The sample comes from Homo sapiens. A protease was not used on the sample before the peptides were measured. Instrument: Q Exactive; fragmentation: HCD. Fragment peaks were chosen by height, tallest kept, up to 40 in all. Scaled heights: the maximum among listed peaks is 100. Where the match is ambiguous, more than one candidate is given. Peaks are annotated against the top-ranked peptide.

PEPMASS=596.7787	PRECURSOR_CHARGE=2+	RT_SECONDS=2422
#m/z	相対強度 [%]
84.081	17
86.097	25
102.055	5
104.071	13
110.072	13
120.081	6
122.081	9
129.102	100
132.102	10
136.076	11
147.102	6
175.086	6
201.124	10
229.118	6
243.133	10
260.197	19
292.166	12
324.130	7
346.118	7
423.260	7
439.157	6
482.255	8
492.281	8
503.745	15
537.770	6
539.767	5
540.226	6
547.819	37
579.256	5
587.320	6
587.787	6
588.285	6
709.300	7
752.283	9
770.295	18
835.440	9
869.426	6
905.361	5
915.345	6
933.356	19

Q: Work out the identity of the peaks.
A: 132.102 = y1 +L | 260.197 = y2 +K | 423.260 = y3 +Y | 869.426 = y7 | 503.745 = y8++ +H | 324.130 = b3 +GEH | 439.157 = b4 +D | 770.295 = b7 +TTE | 933.356 = b8 +Y | 752.283 = b7-H2O | 915.345 = b8-H2O | 905.361 = a8 | 84.081 = immonium K-NH3 | 86.097 = immonium L/I | 102.055 = immonium E | 110.072 = immonium H | 136.076 = immonium Y

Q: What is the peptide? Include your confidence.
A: GEHDTTEYKL, 99%

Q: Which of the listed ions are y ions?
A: y1, y2, y3, y7 and y8.

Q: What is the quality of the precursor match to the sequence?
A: The calculated m/z equals 596.7777; accordingly, the error equals +1.7 ppm.